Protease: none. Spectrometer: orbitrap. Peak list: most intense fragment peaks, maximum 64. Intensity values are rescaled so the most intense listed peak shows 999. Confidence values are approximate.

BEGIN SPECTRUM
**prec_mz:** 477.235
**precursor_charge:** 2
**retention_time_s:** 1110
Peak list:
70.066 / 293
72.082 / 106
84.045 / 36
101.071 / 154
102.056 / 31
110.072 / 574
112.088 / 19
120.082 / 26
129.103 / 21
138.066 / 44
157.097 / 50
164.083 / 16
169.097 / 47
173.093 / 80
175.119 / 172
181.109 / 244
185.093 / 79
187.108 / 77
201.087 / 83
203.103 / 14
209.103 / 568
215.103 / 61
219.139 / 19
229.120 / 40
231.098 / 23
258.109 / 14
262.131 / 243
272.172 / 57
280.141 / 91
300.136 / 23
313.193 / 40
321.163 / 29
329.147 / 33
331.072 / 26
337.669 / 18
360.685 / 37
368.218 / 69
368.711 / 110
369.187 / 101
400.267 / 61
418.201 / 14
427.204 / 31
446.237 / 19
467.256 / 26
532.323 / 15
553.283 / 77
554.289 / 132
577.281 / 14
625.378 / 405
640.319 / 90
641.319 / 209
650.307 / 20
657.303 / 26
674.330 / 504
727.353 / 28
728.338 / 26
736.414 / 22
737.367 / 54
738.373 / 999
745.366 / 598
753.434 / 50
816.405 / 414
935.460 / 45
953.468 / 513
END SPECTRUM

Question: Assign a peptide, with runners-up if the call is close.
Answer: {"HAAPMAAER": "99%"}

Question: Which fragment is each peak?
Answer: 70.066 is immonium P, 84.045 is immonium E-18, 102.056 is immonium E, 110.072 is immonium H, 112.088 is immonium R-17, 169.097 is internal AP, 173.093 is internal AE-28, 175.119 is y1, 181.109 is a2, 201.087 is internal AE, 209.103 is b2, 262.131 is b3-18, 280.141 is b3, 300.136 is internal APM, 337.669 is y6(2+), 446.237 is y4, 577.281 is y5, 650.307 is b7, 657.303 is y6-17, 674.330 is y6, 727.353 is y7-18, 728.338 is y7-17, 745.366 is y7, 816.405 is y8, 953.468 is precursor

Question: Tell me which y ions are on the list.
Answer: y1, y4, y5, y6, y7 and y8.

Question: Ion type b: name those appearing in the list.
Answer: b2, b3 and b7.

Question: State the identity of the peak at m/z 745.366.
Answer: m/z 745.366 is y7: the last 7 residues (APMAAER), charge 1+.

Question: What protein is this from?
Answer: Nuclear receptor subfamily 2 group F member 6 (NR2F6, P10588), residues 266 to 274.